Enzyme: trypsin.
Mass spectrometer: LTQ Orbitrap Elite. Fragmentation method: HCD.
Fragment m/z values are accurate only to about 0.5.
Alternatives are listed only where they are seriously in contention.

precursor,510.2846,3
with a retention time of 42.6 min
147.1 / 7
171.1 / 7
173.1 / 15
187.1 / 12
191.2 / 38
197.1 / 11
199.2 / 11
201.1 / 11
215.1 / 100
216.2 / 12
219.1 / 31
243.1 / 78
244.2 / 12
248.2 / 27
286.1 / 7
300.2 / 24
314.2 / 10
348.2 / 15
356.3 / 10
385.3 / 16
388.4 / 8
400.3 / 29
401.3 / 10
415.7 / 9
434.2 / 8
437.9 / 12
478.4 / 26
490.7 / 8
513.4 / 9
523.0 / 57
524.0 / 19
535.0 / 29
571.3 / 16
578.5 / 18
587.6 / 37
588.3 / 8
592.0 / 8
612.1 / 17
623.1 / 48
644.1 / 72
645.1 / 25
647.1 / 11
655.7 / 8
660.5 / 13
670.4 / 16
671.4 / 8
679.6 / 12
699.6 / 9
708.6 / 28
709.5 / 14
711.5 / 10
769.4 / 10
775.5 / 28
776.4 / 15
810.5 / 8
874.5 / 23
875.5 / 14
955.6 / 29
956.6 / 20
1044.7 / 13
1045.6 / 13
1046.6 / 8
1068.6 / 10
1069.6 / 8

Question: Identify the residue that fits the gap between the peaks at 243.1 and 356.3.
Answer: Observed difference: 113.2. Matching residue: leucine or isoleucine (L/I). Residue mass: 113.1.

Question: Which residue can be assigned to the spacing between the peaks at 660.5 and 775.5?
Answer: The gap comes to 115.0. The residue that fits is aspartate (D), residue mass 115.0.

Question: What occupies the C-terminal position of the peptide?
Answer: Lysine, symbol K.

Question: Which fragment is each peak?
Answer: {"y1 +K": 147.1, "y3 +PR": 400.3, "y4 +I": 513.4, "y5 +M(ox)": 660.5, "y6 +D": 775.5, "y6++": 388.4, "y7 +V": 874.5, "y7++": 437.9, "y9 +GL": 1044.7, "y9++": 523.0, "y10++ +E": 587.6, "y11++ +L": 644.1, "y12++ +E": 708.6, "b2 +LE": 243.1, "b3 +L": 356.3, "y2-NH3": 286.1, "a2": 215.1, "y3 13C": 401.3, "y6 13C": 776.4, "y7 13C": 875.5}

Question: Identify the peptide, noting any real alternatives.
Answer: LELEGLVDM(ox)IPRK
Estimated probability: 0.99

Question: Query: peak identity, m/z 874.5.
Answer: That's y7 at m/z 874.5, in other words the last 7 residues (VDMIPRK), charge 1+.

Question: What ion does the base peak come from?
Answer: That's a2 at m/z 215.1, in other words the first 2 residues (LE), charge 1+, minus CO.

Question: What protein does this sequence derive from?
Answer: Transcriptional regulator, GntR family (Ccel_0023, B8I3T4, Ruminiclostridium cellulolyticum), residues 62 to 74.